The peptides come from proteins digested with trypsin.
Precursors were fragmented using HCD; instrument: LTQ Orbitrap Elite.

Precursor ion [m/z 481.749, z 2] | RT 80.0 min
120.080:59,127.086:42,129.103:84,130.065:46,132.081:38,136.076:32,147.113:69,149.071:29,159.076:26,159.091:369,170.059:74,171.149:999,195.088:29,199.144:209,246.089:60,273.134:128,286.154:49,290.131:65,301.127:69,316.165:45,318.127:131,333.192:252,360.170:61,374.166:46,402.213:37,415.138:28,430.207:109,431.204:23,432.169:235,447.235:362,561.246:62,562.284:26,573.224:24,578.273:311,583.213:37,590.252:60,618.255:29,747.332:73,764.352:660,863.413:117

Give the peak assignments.
a2 at 171.15; y5 at 764.35; imm W at 159.09; y3 at 447.24; y4 at 578.27; y2 at 333.19; internal WMN at 432.17; b2 at 199.14; internal WM at 318.13; internal NW-CO at 273.13; y3-NH3 at 430.21; y1-H2O at 129.10; y5-NH3 at 747.33; internal NW at 301.13; y1 at 147.11; internal WM-CO at 290.13; y4-NH3 at 561.25; internal MN at 246.09; internal VW at 286.15; y5-NH3^2 at 374.17; y2-NH3 at 316.17

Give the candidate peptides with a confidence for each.
VVWMNWK (99%)